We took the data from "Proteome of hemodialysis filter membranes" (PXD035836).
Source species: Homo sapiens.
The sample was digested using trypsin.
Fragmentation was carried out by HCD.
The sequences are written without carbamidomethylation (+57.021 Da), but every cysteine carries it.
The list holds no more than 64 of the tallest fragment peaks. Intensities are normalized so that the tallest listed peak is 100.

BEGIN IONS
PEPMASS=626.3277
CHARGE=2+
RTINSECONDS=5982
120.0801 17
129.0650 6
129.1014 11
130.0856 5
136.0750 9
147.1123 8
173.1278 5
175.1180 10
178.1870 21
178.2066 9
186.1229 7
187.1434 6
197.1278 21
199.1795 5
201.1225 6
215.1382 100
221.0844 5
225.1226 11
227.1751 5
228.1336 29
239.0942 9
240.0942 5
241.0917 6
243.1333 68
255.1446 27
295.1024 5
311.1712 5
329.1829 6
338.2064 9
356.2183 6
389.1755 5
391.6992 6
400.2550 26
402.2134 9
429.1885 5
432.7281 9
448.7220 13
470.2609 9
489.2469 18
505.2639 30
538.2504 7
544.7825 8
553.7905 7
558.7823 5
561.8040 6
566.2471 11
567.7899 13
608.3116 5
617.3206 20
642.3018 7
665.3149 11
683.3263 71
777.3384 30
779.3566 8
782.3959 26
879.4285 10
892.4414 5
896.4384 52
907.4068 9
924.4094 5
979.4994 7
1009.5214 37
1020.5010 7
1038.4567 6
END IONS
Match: EIINVGHSFHV
Estimated confidence: firm, 99%
Formula: C57H86N16O16; Monoisotopic mass: 1250.6408 Da; Error: +0.1 ppm; Explained intensity: 65%; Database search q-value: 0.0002; Protein match: Carbonic anhydrase 1 (CA1, P00915); Residues: 59-69; Protein's organism: Homo sapiens; Measured neutral mass: 1250.641 Da; Peptide ends: one end was not made by the enzyme
Fragment annotation: a2+ (215.14), y6+ (683.33), b2+ (243.13), y8+ (896.44), y9+ (1009.52), y9++ (505.26), internal IN (228.13), y2+ (255.14), y7+ (782.40), parent-H2O++ (617.32), y4+ (489.25), imm(F) (120.08), b10++ (567.79), y8++ (448.72), y6-H2O+ (665.31), b2-H2O+ (225.12), b3-H2O+ (338.21), b4+ (470.26), y3+ (402.21), b9-H2O+ (979.50), y7++ (391.70), b3+ (356.22), y10++ (561.80), internal II-CO (199.18), b10-H2O++ (558.78), internal GHSF (429.19), internal II (227.18)